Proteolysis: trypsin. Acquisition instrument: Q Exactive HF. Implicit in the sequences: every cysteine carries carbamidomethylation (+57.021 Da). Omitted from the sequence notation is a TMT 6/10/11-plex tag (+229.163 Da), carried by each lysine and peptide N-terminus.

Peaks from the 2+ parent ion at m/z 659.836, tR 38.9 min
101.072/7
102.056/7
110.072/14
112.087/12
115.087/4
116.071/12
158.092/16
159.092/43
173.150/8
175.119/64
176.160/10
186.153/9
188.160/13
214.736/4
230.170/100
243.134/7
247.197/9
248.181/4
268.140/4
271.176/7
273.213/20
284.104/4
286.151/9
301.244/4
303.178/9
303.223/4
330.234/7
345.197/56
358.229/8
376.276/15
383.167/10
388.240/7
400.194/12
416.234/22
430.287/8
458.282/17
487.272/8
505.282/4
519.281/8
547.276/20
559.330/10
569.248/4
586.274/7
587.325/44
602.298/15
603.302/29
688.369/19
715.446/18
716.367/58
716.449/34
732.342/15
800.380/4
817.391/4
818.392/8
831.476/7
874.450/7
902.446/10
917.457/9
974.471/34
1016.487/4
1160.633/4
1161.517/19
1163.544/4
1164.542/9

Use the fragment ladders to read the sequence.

Neutral precursor mass: 1317.657 Da, from m/z 659.836 at charge 2+.

Beginning at water plus a proton (19.018), read the y ions from the C-terminus:
y1 175.119: +156.101 = R
y2 303.178: +128.059 = Q
y4 603.302: +300.124 = a gap, perhaps H + Y, or N + W
y5 732.342: +129.040 = E
y7 974.471: +242.129 = a gap, perhaps E + L/I
From: last y ion; to: whole peptide (MH+); difference: 344.19 = D with the terminal +229.16

b series from the N-terminal end, starting value H+ (1.007):
b1 345.197: +344.190 = D with the terminal +229.16
b2 458.282: +113.085 = L/I
b3 587.325: +129.043 = E
b4 716.367: +129.042 = E
b5 902.446: +186.079 = W
b6 1016.487: +114.041 = N
MH+ less water exceeds the last b ion by 284.17, corresponding to a gap, perhaps Q + R

Peptide matched to the spectrum: DLEEWNQR, computed mass 1317.652 Da. Caveat: nothing in these steps tells L from I.

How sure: 99%
Matched peaks: 101.072 Q immonium; 102.056 E immonium; 112.087 R-NH3 immonium; 158.092 y1-NH3; 159.092 W immonium; 175.119 y1; 230.170 whole tag; 243.134 int. LE; 286.151 y2-NH3; 303.178 y2; 345.197 b1; 400.194 y3-NH3; 430.287 a2; 458.282 b2; 559.330 a3; 586.274 y4-NH3; 587.325 b3; 603.302 y4; 688.369 a4; 716.367 b4; 732.342 y5; 874.450 a5; 902.446 b5; 974.471 y7; 1016.487 b6